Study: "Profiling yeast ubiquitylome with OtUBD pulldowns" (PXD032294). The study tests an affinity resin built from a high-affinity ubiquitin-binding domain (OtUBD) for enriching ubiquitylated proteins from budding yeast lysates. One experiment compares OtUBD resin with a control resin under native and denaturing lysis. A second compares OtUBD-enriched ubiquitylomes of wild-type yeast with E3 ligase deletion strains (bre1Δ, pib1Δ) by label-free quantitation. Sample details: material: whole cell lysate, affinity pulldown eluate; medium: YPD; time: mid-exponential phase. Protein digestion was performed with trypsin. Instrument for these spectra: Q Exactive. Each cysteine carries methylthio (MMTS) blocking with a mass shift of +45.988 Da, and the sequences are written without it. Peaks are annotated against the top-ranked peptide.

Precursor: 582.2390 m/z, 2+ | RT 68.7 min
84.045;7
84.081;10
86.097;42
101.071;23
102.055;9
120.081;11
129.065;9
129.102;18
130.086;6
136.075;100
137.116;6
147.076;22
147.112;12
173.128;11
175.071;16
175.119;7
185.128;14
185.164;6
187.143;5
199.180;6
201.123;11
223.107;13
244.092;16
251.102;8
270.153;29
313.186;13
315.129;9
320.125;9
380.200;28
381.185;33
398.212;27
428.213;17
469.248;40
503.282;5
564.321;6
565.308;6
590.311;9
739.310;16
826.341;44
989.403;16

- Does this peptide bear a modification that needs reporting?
  No, none to report.

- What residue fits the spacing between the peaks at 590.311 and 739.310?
  The gap is 148.999, which matches cysteine (C) with methylthio (MMTS) blocking, residue mass 148.997.

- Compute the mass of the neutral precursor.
  First m/z − 1.00728, then × 2: 1162.463 Da.

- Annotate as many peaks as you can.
  84.05: immonium E-H2O
84.08: immonium K-NH3
86.10: immonium L/I
102.06: immonium E
129.10: y1-H2O+
130.09: y1-NH3+
136.08: immonium Y
147.08: a2+
147.11: y1+
175.07: b2+
223.11: SY-CO internal
251.10: SY internal
320.13: b3-H2O+
503.28: y4+
590.31: y5+
739.31: y6+
826.34: y7+
989.40: y8+

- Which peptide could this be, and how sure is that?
  SSYSCSNLEK
Confidence in the match: 0.99

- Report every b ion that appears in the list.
  b2.

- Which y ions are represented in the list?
  y1, y4, y5, y6, y7 and y8.